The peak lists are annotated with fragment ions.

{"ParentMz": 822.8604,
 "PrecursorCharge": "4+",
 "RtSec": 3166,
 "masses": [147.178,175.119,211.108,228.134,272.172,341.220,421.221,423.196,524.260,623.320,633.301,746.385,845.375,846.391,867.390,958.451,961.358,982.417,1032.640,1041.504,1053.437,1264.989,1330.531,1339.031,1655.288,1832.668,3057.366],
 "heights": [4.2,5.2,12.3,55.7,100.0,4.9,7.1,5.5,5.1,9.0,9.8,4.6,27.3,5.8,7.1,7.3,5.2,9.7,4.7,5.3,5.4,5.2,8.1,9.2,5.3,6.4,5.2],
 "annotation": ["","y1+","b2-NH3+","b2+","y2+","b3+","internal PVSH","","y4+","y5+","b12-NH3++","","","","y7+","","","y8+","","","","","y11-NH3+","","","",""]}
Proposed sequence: VQIPVSHPDPDPVSDNEDDSYDEDVHDPR, probability 90%
PTMs: none
Calculated monoisotopic mass: 3287.4127 Da
Share of listed intensity explained: 69%
Cleavages seen: 8 of 28
Protein match: Tight junction protein ZO-1 (Tjp1, A0A0G2K2P5)
Position in protein: 112-140
Species: Rattus norvegicus
Measured neutral mass: 3287.412 Da
Order not shown by the fragments: V1-Q2, P4-Y21, E23-D24, H26-D27

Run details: The sample originates from Rattus norvegicus. Cleaved with trypsin. Data were collected with HCD fragmentation on Orbitrap Exploris 480.